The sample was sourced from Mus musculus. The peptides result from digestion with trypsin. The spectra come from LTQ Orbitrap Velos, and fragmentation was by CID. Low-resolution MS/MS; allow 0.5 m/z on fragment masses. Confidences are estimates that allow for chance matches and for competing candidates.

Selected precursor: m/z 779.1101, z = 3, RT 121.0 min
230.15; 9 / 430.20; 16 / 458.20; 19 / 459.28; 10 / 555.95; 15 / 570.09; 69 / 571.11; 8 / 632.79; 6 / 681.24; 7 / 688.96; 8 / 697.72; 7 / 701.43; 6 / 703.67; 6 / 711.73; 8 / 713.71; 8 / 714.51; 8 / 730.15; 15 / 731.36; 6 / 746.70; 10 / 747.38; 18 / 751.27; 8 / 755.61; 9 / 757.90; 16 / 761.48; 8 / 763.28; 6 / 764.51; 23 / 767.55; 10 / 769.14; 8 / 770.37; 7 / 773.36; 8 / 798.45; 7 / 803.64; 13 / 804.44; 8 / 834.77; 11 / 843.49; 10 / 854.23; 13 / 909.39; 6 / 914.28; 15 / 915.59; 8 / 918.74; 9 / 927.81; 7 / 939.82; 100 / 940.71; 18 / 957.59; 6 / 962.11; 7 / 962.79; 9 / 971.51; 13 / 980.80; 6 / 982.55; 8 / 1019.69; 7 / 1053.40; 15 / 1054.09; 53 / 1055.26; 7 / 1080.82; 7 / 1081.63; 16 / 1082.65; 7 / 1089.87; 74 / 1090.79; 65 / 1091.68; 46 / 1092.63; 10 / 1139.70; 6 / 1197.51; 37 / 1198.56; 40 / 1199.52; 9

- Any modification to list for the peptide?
  Yes, a TMT 6/10/11-plex tag on the N-terminus, N-ethylmaleimide on C1 and a TMT 6/10/11-plex tag on K5.

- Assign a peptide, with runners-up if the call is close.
  [TMT6plex]-C[Nethylmaleimide]PLLK[TMT6plex]PWALTFSYGR
Chance of being right: 99%

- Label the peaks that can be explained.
  430.20: a(1)
458.20: b(1)
570.09: b(5)++
730.15: y(6)
747.38: b(8)++
763.28: b(4)-H2O
773.36: p-H2O+++
803.64: b(9)++
834.77: y(12)++
843.49: y(7)
854.23: b(10)++
914.28: y(8)
918.74: b(11)-H2O++
927.81: b(11)++
939.82: y(14)++
962.11: b(12)-H2O++
971.51: b(12)++
1197.51: y(10)